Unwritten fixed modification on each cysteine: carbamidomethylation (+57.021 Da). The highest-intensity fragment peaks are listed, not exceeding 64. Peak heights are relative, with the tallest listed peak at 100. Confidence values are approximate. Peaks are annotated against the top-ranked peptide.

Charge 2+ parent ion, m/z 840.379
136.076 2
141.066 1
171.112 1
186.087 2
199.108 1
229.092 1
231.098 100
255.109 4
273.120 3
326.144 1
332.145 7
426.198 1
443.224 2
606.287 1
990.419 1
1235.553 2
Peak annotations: 231.10 [y(2) +PD] | 332.15 [y(3) +T] | 186.09 [b(2) +AN] | 273.12 [b(3) +S] | 255.11 [b(3)-H2O] | 326.14 [b(4)-H2O] | 990.42 [b(10)-NH3] | 171.11 [int. TP-CO] | 199.11 [int. TP] | 229.09 [int. NN] | 443.22 [int. NNLT] | 136.08 [Y immonium]
Putative peptide: ANSASANDLYNNLTPD
Estimated probability: 90%
Modified residues: none
Theoretical neutral mass: 1678.7435 Da
Share of listed intensity explained: 96%
Cleavages seen: 4 of 15
Protein match: Soluble lytic murein transglycosylase SdpA (sdpA, A0A0H3C7P1)
Protein positions: 245-260
Organism: Caulobacter vibrioides
Precursor neutral mass: 1678.743 Da
Termini: one end was not made by the enzyme
Order taken from the database: A1-N2, A4-L13, P15-D16

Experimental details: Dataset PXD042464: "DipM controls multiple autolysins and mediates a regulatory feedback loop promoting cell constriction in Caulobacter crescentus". Species sampled: Caulobacter vibrioides. Sample conditions: strain: NA1000 derivative; material: cells; extract: anti-FLAG co-immunoprecipitation after formaldehyde crosslinking. Enzymatic digestion was performed using trypsin. Fragmentation: HCD; instrument: Q Exactive Plus.